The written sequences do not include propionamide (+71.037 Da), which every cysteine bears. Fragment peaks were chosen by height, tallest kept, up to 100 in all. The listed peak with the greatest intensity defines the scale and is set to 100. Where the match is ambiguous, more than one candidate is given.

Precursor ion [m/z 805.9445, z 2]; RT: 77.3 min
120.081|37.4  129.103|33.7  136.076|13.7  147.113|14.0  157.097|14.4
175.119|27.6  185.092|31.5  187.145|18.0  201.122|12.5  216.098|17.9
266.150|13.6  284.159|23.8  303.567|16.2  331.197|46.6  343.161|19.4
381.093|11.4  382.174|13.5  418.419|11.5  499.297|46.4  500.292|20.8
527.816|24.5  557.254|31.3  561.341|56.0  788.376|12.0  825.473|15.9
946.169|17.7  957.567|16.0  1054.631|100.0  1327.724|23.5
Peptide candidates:
#1 SPVSGEPPVSLPFLGK (90%)
Chemical formula: C75H119N17O22 | Precursor mass error: +1.8 ppm | Bonds covered: 6 of 15 | Protein match: GPI ethanolamine phosphate transferase 3, catalytic subunit (PIGO, E1BPZ8) | Location: 88-103 | Precursor neutral mass: 1609.874 Da | Order taken from the database: S1-P2, S4-E6, P8-L11, P12-G15
Assignments: 147.113 [y1 +K], 561.341 [y5], 957.567 [y9], 1054.631 [y10 +P], 527.816 [y10 2+], 1327.724 [y13 +SGE], 185.092 [b2 +SP], 284.159 [b3 +V], 557.254 [b6 +SGE], 129.103 [y1-H2O], 266.150 [b3-H2O], 157.097 [a2], 201.122 [int(SL)], 120.081 [imm(F)]

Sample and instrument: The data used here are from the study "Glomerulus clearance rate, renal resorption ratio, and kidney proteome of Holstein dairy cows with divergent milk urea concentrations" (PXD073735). The sample derives from Bos taurus. Sample details: strain: German Holstein; material: kidney cortex and medulla; medium: total mixed ration, 15% crude protein. The protein sample was treated with trypsin for digestion. For these measurements the instrument was Q Exactive HF.